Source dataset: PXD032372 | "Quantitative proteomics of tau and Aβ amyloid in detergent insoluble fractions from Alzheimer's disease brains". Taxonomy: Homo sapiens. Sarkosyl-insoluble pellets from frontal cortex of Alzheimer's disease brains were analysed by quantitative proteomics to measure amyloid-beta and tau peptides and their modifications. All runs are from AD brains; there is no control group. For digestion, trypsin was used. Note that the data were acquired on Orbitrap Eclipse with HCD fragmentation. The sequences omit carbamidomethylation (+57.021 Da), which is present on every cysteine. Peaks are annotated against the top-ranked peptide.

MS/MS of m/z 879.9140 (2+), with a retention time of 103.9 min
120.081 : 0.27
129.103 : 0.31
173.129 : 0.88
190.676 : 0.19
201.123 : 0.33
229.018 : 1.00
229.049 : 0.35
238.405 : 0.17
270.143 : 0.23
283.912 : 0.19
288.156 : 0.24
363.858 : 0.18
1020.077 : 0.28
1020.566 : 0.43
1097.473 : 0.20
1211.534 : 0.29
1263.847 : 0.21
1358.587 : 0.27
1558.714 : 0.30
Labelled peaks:
  1097.473 y8
  1211.534 y9
  1358.587 y10
  1558.714 y12
  201.123 b2
  288.156 b3
  129.103 y1-H2O
  270.143 b3-H2O
  173.129 a2
  120.081 immonium F
Assignment: TVSIFNWDEYIEDK [90%]
Modifications: none
Formula: C81H115N17O27
Monoisotopic mass: 1757.8148 Da
Share of listed intensity explained: 52%
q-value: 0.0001
Species: Homo sapiens
Observed mass: 1757.813 Da
Order not shown by the fragments: T1-V2, W7-K14